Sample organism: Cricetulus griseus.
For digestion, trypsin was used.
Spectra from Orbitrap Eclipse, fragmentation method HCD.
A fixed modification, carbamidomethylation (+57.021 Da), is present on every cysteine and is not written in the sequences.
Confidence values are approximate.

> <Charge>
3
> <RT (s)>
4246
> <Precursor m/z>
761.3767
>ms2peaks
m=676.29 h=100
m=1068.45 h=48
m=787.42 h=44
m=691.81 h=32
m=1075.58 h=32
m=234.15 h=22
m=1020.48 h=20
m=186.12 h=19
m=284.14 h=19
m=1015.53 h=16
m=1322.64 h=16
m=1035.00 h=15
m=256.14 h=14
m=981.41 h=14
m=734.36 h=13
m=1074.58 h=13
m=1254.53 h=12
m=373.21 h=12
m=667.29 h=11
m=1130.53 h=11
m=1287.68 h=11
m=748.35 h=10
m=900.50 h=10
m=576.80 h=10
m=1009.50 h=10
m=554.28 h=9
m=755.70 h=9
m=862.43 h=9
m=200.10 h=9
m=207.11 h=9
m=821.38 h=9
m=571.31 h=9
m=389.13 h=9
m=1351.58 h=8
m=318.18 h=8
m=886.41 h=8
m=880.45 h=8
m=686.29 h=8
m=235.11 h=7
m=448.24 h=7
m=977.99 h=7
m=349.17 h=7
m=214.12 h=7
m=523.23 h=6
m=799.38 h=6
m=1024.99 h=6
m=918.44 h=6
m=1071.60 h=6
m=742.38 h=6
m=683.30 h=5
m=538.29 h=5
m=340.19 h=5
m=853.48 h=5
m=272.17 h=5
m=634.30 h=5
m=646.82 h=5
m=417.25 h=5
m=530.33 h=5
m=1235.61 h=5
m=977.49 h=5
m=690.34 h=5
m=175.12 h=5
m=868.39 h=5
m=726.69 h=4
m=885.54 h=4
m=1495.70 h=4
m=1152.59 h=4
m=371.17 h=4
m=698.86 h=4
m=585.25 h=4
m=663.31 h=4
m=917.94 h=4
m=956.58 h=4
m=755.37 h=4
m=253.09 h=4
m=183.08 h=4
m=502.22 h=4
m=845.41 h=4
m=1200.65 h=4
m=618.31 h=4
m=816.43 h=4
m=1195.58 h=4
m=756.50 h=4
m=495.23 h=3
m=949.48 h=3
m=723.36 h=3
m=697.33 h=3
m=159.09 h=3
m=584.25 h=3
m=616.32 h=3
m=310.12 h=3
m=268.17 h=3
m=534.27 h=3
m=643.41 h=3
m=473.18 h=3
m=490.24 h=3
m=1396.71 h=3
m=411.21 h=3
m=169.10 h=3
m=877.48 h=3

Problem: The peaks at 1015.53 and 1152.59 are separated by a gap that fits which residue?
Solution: Gap 137.06: histidine (H), residue mass 137.06.

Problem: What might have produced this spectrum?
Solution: NVDGHYISPFHDIPLEVDSK, 99%

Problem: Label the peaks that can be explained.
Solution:
a2 186.12
b2 214.12
y2 234.15
int. DGH 310.12
int. PLE 340.19
y3 349.17
y4 448.24
int. DGHY 473.18
a5 495.23
b5 523.23
int. PLEVD 554.28
y10^2 576.80
b11^2 634.30
b12-NH3^2 683.30
b6 686.29
y12-NH3^2 690.34
b12^2 691.81
y12^2 698.86
y19^3 723.36
y13^2 742.38
b13^2 748.35
prec-H2O^3 755.37
prec-NH3^3 755.70
y7 787.42
b7 799.38
b8-H2O 868.39
y15^2 880.45
b8 886.41
y8 900.50
b16^2 917.94
b16^2+i 918.44
y17^2 977.49
y17^2+i 977.99
y9 1015.53
b18^2 1024.99
y18^2 1035.00
b10 1130.53
y10 1152.59
y12 1396.71
b13 1495.70
Likely interfering peptide: GDGPWFQYPTPEK (2+), giving y3 373.21, y5 571.31, y7 862.43, y8 1009.50, y9 1195.58